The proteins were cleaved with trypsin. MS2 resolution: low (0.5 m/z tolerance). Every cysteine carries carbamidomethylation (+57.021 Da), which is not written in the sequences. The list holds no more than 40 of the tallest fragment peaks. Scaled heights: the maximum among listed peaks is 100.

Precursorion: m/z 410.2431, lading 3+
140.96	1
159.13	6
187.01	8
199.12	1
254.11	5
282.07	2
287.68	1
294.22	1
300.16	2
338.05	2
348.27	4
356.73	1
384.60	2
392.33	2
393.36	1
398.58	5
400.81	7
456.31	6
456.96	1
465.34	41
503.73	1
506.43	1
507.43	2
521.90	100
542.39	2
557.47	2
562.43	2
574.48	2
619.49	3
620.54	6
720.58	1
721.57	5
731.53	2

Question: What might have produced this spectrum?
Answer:
  DAIELIADKIK [near certain, 99%]

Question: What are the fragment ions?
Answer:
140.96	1 none
159.13	6 a2
187.01	8 b2
199.12	1 none
254.11	5 none
282.07	2 b3-H2O
287.68	1 none
294.22	1 none
300.16	2 b3
338.05	2 none
348.27	4 none
356.73	1 none
384.60	2 none
392.33	2 none
393.36	1 none
398.58	5 none
400.81	7 y7(2+)
456.31	6 y8-H2O(2+)
456.96	1 none
465.34	41 y8(2+)
503.73	1 none
506.43	1 none
507.43	2 none
521.90	100 y9(2+)
542.39	2 none
557.47	2 none
562.43	2 none
574.48	2 none
619.49	3 none
620.54	6 none
720.58	1 none
721.57	5 none
731.53	2 none

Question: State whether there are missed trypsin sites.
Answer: 1; cleavage was missed after K9.

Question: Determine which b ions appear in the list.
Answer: b2 and b3.

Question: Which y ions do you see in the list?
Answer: y7, y8 and y9.

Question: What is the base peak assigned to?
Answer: m/z 521.90 is due to y9(2+), that is, the last 9 residues (IELIADKIK), charge 2+.